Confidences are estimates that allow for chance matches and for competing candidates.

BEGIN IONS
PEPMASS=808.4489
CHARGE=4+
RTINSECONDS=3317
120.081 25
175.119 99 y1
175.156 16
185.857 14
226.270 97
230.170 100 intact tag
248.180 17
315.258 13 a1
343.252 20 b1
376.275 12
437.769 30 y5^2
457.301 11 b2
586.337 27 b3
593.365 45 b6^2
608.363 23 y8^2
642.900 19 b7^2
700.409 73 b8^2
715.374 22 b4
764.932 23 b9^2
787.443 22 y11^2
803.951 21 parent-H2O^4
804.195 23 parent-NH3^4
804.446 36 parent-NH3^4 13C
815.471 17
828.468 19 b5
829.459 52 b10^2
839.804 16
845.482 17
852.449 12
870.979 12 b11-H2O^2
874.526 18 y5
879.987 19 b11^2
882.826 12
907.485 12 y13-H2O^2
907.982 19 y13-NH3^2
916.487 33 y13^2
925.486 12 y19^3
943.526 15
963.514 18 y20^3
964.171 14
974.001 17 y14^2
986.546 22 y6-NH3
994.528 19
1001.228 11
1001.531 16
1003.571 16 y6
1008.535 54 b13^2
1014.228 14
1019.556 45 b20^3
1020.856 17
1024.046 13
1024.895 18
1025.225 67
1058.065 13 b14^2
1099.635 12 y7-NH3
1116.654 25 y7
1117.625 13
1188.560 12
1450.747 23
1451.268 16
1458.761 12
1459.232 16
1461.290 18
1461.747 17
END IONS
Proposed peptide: [+229.1629]-LNEELK[+229.1629]VDEETQEVLENLK[+229.1629]DR
How sure: 99%
Modifications: a TMT 6/10/11-plex tag on the N-terminus, a TMT 6/10/11-plex tag on K6 and a TMT 6/10/11-plex tag on K19
Theoretical neutral mass: 3229.7650 Da
Precursor mass error: +0.5 ppm
Cleavages seen: 16 of 20
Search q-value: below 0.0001
Residues whose order the peaks leave open: Q12-E13, N17-D20

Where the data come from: Sampled organism(s): Homo sapiens. Cell pellets lysed in SDT buffer, FASP trypsin digestion, TMT 6-plex labelling, high-pH reverse-phase fractionation, nanoLC C18 separation, Orbitrap data-dependent top10 HCD acquisition in positive mode. Enzyme used for proteolysis: trypsin. Fragmentation was carried out by HCD, with Orbitrap Fusion as the instrument.